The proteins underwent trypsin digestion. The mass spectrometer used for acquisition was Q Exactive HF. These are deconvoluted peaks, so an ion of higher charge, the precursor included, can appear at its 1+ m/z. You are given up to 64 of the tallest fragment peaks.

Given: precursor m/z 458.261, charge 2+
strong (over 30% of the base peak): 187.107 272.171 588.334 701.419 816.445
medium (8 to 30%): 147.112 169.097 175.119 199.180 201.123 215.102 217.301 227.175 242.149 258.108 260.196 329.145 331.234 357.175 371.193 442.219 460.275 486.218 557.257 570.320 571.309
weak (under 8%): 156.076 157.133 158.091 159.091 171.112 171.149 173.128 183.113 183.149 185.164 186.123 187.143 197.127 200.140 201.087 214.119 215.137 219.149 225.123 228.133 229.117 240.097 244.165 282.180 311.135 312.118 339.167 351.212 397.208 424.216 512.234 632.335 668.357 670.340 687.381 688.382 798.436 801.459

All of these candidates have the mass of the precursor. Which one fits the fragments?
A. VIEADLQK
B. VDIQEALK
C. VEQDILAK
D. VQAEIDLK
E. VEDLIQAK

VDIQEALK, listed as B.

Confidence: 0.99
Annotation:
147.11,y1
260.20,y2
331.23,y3
460.28,y4
588.33,y5
701.42,y6
351.21,y6(2+)
816.45,y7
215.10,b2
570.32,y5-H2O
571.31,y5-NH3
798.44,y7-H2O
187.11,a2
201.09,internal-EA
201.12,internal-DI-CO
229.12,internal-DI
240.10,internal-QE-H2O
242.15,internal-IQ
258.11,internal-QE
311.14,internal-QEA-H2O
329.15,internal-QEA
357.18,internal-DIQ
371.19,internal-IQE
486.22,internal-DIQE